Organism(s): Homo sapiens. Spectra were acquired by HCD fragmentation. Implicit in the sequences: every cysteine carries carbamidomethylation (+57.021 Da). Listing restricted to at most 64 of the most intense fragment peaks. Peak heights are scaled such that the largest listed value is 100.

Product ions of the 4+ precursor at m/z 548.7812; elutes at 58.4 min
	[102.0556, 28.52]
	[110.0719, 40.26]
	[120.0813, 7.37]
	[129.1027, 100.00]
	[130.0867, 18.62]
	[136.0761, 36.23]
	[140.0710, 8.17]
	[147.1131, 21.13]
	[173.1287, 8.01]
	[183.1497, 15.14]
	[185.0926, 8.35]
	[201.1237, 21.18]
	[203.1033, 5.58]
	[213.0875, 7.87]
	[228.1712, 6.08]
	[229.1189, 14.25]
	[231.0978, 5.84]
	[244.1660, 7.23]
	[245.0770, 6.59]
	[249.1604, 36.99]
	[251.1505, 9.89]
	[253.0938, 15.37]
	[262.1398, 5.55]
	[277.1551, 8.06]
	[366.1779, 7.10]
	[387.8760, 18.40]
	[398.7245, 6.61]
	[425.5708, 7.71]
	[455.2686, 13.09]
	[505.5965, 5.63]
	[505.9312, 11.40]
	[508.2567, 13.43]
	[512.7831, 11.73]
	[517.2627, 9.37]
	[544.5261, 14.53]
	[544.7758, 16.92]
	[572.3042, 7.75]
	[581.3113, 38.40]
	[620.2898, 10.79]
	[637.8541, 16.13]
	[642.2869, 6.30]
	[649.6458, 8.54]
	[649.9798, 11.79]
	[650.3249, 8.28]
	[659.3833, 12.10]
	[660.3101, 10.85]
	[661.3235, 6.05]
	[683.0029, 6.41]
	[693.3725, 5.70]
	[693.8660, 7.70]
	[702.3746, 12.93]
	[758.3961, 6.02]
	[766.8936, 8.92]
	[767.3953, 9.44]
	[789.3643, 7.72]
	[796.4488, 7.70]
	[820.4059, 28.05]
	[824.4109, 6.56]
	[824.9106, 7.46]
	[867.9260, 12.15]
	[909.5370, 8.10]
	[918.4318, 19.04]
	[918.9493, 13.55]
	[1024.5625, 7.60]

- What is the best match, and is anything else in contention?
  KVETSDEEIHDLHQRIDK
ID confidence: 99%
Alternative assignments: none in contention

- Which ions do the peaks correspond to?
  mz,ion
147.1131,y1
262.1398,y2
659.3833,y5
796.4488,y6
398.7245,y6 2+
909.5370,y7
455.2686,y7 2+
1024.5625,y8
512.7831,y8 2+
581.3113,y9 2+
387.8760,y9 3+
637.8541,y10 2+
425.5708,y10 3+
702.3746,y11 2+
766.8936,y12 2+
824.4109,y13 2+
867.9260,y14 2+
228.1712,b2
789.3643,b7
642.2869,b11 2+
129.1027,y1-H2O
130.0867,y1-NH3
572.3042,y9-H2O 2+
693.3725,y11-H2O 2+
693.8660,y11-NH3 2+
544.5261,precursor-NH3 4+
201.1237,internal VE-CO
203.1033,internal ET-CO
213.0875,internal ET-H2O
229.1189,internal VE
231.0978,internal ET
245.0770,internal DE
251.1505,internal IH
253.0938,internal HD
366.1779,internal IHD
102.0556,imm(E)
110.0719,imm(H)
544.7758,precursor-NH3 4+ isotope
767.3953,y12 2+ isotope
824.9106,y13 2+ isotope

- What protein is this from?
  Epoxide hydrolase 1 (EPHX1, P07099), residues 52 to 69.

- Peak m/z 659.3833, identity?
  m/z 659.3833 is y5: the last 5 residues (QRIDK), charge 1+.